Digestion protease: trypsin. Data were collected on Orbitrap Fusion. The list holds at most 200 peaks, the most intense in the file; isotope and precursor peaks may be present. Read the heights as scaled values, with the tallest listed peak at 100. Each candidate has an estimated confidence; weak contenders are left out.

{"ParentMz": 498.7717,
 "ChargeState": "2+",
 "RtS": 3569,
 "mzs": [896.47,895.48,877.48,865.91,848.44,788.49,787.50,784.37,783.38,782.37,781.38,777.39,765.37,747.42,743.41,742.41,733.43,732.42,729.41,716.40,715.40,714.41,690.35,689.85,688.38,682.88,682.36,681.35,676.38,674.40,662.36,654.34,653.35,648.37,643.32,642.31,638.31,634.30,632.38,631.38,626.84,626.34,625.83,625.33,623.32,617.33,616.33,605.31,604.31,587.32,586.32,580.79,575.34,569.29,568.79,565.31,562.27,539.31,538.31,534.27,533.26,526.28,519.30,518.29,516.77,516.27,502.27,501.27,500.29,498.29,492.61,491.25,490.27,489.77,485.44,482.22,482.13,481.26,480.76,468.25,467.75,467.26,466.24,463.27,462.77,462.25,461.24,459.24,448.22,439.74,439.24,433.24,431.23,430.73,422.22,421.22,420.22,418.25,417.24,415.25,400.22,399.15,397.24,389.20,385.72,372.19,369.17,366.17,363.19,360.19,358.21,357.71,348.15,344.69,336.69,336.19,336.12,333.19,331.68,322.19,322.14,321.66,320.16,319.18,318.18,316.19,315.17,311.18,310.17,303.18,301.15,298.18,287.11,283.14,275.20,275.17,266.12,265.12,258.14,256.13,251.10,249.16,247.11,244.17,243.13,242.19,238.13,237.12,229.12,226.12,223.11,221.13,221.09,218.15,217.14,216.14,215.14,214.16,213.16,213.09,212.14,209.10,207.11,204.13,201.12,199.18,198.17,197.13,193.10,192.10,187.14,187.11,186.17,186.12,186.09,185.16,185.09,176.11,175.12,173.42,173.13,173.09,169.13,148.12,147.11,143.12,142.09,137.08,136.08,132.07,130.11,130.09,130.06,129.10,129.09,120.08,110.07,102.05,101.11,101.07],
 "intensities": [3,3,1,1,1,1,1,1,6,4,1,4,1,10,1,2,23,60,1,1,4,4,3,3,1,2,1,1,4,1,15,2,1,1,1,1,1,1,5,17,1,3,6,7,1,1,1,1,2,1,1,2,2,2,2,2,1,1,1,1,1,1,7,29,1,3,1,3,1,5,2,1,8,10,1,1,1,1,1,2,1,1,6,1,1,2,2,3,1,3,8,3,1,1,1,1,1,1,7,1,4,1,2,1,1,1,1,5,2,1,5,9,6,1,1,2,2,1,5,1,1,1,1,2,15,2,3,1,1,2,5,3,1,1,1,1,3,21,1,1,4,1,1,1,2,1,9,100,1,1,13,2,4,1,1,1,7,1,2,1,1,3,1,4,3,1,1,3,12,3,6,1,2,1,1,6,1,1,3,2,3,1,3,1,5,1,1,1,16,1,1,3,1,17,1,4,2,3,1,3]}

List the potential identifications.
{"TYTITVNGK": "99%"}

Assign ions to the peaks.
| m/z | ion |
|---|---|
| 101.11 | imm. K |
| 129.10 | y1-H2O+ |
| 130.09 | y1-NH3+ |
| 130.11 | y1-H2O+ isotope |
| 136.08 | imm. Y |
| 137.08 | imm. Y isotope |
| 147.11 | y1+ |
| 148.12 | y1+ isotope |
| 173.13 | int(TV-CO) |
| 186.12 | y2-H2O+ |
| 187.11 | y2-NH3+ |
| 187.14 | int(TI-CO) |
| 197.13 | int(TI-H2O) |
| 201.12 | int(TV) |
| 204.13 | y2+ |
| 215.14 | int(TI) |
| 216.14 | int(TI) isotope |
| 237.12 | a2+ |
| 238.13 | a2+ isotope |
| 247.11 | b2-H2O+ |
| 265.12 | b2+ |
| 266.12 | b2+ isotope |
| 298.18 | int(TIT-H2O) |
| 301.15 | y3-NH3+ |
| 315.17 | int(TVN) |
| 316.19 | int(TIT) |
| 318.18 | y3+ |
| 319.18 | y3+ isotope |
| 348.15 | b3-H2O+ |
| 357.71 | y7-H2O++ |
| 358.21 | y7-H2O++ isotope |
| 366.17 | b3+ |
| 372.19 | int(TVNG) |
| 400.22 | y4-NH3+ |
| 415.25 | int(TITV) |
| 417.24 | y4+ |
| 418.25 | y4+ isotope |
| 439.24 | y8-H2O++ |
| 439.74 | y8-H2O++ isotope |
| 461.24 | b4-H2O+ |
| 489.77 | prec-H2O++ |
| 490.27 | prec-H2O++ isotope |
| 501.27 | y5-NH3+ |
| 502.27 | y5-NH3+ isotope |
| 518.29 | y5+ |
| 519.30 | y5+ isotope |
| 631.38 | y6+ |
| 632.38 | y6+ isotope |
| 714.41 | y7-H2O+ |
| 715.40 | y7-NH3+ |
| 716.40 | y7-NH3+ isotope |
| 732.42 | y7+ |
| 733.43 | y7+ isotope |
| 877.48 | y8-H2O+ |
| 895.48 | y8+ |

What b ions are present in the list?
b2 and b3.

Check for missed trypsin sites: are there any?
Missed sites: 0.

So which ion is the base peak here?
What appears at m/z 237.12 is a2+, namely the first 2 residues (TY), charge 1+, minus CO.